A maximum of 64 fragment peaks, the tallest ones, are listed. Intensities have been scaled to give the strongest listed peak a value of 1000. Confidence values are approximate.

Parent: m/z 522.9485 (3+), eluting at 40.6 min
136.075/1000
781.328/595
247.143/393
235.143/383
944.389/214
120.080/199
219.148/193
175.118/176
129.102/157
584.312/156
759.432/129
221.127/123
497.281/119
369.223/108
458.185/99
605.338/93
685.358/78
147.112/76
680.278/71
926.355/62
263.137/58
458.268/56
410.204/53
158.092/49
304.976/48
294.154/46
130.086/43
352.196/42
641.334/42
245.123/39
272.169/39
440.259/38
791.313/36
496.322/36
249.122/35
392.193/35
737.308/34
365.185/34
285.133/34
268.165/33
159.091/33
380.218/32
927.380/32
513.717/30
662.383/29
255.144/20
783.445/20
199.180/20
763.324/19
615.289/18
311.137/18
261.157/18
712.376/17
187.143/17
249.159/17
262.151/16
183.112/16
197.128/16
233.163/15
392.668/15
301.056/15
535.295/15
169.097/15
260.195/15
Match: TFVGHVAAVTSGAPPR
Confidence: firm, 99%
Not ruled out: none
Mods: none | Chemical formula: C70H111N21O20 | Explained intensity: 22% | Bonds covered: 10 of 15 | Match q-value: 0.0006 | Protein: Mitochondrial nucleoid-associated protein 1 (Mtnap1, Q6PIX9) | Organism: Mus musculus | Precursor neutral mass: 1565.824 Da | Order taken from the database: T1-F2, V3-V6, A8-V9
Peak labels:
mz,ion
175.118,y1 +R
272.169,y2 +P
369.223,y3 +P
440.259,y4 +A
497.281,y5 +G
584.312,y6 +S
685.358,y7 +T
249.122,b2 +TF
641.334,b6
712.376,b7 +A
158.092,y1-NH3
255.144,y2-NH3
352.196,y3-NH3
221.127,a2
294.154,internal-VGH
120.080,imm(F)

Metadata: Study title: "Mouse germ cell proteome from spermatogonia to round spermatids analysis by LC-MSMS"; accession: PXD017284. Sample source (organism): Mus musculus. Lysis in urea/thiourea/SDS buffer, DTT reduction, IAM alkylation, trypsin digestion; high-pH reversed-phase fractionation into five fractions; Ultimate 3000 nanoLC with Q Exactive HF data-dependent MS/MS. Recorded for this sample: material: male germ cells; fraction: fraction 5. Proteolytic enzyme: trypsin. Instrument used: Q Exactive HF. Fragmentation used: HCD.